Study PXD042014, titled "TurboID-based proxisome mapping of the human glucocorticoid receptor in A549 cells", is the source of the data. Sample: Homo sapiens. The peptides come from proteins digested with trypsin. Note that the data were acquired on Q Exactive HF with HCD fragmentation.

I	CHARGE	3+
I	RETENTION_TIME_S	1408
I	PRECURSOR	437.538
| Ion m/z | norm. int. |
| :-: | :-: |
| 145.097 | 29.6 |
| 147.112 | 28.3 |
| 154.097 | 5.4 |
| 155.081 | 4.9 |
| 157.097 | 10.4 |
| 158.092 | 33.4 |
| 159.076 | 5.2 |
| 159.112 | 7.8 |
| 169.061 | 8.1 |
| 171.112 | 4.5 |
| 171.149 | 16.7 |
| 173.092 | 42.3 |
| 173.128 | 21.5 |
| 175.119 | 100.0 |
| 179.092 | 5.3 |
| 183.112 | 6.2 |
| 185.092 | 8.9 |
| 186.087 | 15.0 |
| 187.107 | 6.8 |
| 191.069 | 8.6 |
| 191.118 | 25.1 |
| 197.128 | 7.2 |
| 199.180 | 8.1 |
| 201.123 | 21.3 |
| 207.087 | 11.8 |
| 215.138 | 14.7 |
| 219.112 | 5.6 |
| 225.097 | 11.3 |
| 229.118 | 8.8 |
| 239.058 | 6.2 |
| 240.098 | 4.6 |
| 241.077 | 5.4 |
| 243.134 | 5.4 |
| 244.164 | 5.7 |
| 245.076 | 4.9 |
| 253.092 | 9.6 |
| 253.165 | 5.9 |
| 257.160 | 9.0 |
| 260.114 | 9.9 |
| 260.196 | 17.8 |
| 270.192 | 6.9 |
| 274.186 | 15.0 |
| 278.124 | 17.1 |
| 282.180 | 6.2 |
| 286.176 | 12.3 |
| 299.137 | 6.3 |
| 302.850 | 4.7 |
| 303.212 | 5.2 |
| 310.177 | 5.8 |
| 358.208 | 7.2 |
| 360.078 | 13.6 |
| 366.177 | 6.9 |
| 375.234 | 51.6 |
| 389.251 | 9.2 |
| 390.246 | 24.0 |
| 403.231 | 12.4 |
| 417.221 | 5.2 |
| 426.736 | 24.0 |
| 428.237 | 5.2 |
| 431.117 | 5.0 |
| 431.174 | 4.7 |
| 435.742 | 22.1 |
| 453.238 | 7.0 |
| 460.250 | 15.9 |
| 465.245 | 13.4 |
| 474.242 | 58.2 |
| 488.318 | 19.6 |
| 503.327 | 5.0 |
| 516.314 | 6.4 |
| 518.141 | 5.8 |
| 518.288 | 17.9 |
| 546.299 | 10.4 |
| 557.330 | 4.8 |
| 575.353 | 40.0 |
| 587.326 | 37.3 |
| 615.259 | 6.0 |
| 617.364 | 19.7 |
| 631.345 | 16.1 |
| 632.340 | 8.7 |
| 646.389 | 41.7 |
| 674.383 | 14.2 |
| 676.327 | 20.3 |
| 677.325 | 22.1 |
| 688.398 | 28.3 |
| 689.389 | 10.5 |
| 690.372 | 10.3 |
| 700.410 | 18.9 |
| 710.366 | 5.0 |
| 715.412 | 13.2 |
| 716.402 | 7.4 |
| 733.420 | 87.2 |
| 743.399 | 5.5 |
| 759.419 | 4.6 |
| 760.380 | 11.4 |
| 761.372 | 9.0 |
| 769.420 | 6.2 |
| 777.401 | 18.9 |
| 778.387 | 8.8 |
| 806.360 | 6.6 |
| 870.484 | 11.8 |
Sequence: FAC(+119.00)HSASLTVR
ID confidence: 0.90
Modifications: cysteinylation on C3
Chemical formula: C54H87N17O17S2
Theoretical neutral mass: 1309.5907 Da
Backbone bonds with an ion: 9 of 10
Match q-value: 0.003
Species: Homo sapiens
Order not shown by the fragments: F1-A2
Annotated peaks:
- 175.119: y1
- 733.420: y7
- 375.234: y3
- 646.389: y6
- 575.353: y5
- 158.092: y1-NH3
- 191.118: a2
- 426.736: y8-H2O++
- 435.742: y8++
- 488.318: y4
- 274.186: y2
- 715.412: y7-H2O
- 870.484: y8
- 257.160: y2-NH3
- 716.402: y7-NH3
- 358.208: y3-NH3
- 219.112: b2
- 431.117: internal AC(+119.00)H